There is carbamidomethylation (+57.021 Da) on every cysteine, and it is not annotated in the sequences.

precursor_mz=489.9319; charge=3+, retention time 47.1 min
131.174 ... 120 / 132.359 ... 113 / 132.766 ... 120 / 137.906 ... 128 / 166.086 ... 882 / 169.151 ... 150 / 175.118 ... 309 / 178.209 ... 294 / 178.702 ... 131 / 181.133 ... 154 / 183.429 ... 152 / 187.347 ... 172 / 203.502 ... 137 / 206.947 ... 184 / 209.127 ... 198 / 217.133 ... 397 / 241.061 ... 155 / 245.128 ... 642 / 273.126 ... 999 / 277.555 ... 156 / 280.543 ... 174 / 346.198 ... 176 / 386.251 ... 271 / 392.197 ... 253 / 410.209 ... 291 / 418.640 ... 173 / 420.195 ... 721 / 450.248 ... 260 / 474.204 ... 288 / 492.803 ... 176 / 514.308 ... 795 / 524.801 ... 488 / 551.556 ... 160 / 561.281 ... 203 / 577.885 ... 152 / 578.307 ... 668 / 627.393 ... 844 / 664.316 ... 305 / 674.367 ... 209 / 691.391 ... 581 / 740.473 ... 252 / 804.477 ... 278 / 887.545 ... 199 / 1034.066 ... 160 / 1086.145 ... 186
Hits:
  (+42.01)-VMFPFIIQM(+15.99)KR (confidence 90%)
Elemental formula: C69H110N16O15S2 | Monoisotopic mass: 1466.7778 Da | Error: -2.7 ppm | Intensity explained: 62% | Backbone bonds with an ion: 7 of 10 | From protein: Hemerythrin HHE cation binding domain protein (Fjoh_4057, A5FCK3) | Location: 139-149 | Species: Flavobacterium johnsoniae | Measured neutral mass: 1466.774 Da | Order not shown by the fragments: V1-M2, P4-F5, M9-K10
Peak labels: 175.12 y1, 245.13 a2, 273.13 b2, 346.20 y5++, 386.25 y3-CH4SO, 392.20 a3, 420.20 b3, 450.25 y3, 492.80 y8-CH4SO++, 514.31 y4-CH4SO, 524.80 y8++, 561.28 y4-NH3, 578.31 y4, 627.39 y5-CH4SO, 664.32 b5, 674.37 y5-NH3, 691.39 y5, 740.47 y6-CH4SO, 804.48 y6, 887.55 y7-CH4SO

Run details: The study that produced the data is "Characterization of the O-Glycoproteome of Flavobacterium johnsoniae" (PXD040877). Species: Flavobacterium johnsoniae UW101. Sample conditions: strain: UW101; extract: SDS-PAGE gel bands, trypsin digest. Enzymatic digestion was performed using trypsin. Data were collected on Orbitrap Fusion Lumos.